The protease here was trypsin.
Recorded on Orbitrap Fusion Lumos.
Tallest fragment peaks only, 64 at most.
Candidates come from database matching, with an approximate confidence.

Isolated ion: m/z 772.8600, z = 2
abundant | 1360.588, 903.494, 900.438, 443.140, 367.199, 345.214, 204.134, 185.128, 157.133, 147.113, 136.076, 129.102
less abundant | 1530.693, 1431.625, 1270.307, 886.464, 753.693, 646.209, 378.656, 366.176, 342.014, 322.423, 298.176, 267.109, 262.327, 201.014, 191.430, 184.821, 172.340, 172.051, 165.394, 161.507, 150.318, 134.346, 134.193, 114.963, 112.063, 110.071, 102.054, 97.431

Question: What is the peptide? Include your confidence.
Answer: IAEDTDYEQLYGK
Reliability: 99%
Competing matches: none

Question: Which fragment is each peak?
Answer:
a2: 157.133
y2: 204.134
y1: 147.113
y11: 1360.588
imm(Y): 136.076
b2: 185.128
y1-18: 129.102
y3: 367.199
y7: 900.438
y12: 1431.625
imm(E): 102.054

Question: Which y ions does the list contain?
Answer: y1, y2, y3, y7, y11 and y12.

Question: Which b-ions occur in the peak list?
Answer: b2.

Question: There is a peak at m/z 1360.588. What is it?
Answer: Peak at m/z 1360.588, assigned y11: the last 11 residues (EDTDYEQLYGK), charge 1+.

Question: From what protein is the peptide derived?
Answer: Hemin-binding protein (CTM58_06610, A0A2M8TV65), residues 388 to 400; the same sequence is also encoded elsewhere (other genes: 13).